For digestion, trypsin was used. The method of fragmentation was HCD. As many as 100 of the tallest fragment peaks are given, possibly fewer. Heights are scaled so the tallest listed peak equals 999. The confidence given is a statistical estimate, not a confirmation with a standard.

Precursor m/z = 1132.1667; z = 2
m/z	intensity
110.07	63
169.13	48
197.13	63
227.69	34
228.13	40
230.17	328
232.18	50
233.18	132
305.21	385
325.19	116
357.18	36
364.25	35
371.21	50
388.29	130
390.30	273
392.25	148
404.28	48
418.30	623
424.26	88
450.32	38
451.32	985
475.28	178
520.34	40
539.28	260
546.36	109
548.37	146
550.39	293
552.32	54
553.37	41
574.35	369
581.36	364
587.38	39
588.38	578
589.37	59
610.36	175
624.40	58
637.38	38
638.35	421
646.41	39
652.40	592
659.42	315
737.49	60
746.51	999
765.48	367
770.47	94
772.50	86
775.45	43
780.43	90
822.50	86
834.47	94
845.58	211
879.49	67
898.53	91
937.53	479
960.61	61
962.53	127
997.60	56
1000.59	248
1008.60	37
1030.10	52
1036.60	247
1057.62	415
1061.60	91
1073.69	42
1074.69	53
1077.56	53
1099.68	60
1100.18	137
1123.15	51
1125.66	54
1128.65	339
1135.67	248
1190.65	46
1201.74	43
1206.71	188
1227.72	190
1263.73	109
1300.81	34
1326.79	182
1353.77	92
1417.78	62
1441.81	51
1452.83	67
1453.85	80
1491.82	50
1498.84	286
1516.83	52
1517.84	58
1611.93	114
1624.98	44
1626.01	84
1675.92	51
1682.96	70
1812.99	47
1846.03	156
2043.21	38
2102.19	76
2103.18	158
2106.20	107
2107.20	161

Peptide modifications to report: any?
Yes, the peptide is modified: a TMTpro tag on the N-terminus and a TMTpro tag on K16.

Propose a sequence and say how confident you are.
(+304.21)-IYAIGDVVAGPMLAHK(+304.21)
Assignment confidence: 0.99

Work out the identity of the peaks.
y(1)+: 451.32
y(2)+: 588.38
y(3)+: 659.42
y(4)+: 772.50
y(6)+: 1000.59
y(7)+: 1057.62
y(8)+: 1128.65
y(9)+: 1227.72
y(10)+: 1326.79
y(11)+: 1441.81
y(12)+: 1498.84
y(13)+: 1611.93
y(14)+: 1682.96
y(15)+: 1846.03
b(1)+: 418.30
b(2)+: 581.36
b(3)+: 652.40
b(4)+: 765.48
b(5)+: 822.50
b(6)+: 937.53
b(7)+: 1036.60
b(8)+: 1135.67
b(9)+: 1206.71
b(10)+: 1263.73
b(12)+: 1491.82
b(15)+: 1812.99
a(1)+: 390.30
a(2)+: 553.37
a(3)+: 624.40
a(4)+: 737.49
a(7)+: 1008.60
p-H2O++: 1123.15
int VAG: 228.13
int VAGP: 325.19
int AIGD: 357.18
imm H: 110.07
intact tag: 305.21

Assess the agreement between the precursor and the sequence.
By calculation the m/z is 1132.1600, which means an error of +5.9 ppm.

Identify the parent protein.
Dihydrolipoyl dehydrogenase, mitochondrial (DLD, P09622, Homo sapiens), residues 350 to 365.

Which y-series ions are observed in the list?
y1, y2, y3, y4, y6, y7, y8, y9, y10, y11, y12, y13, y14 and y15.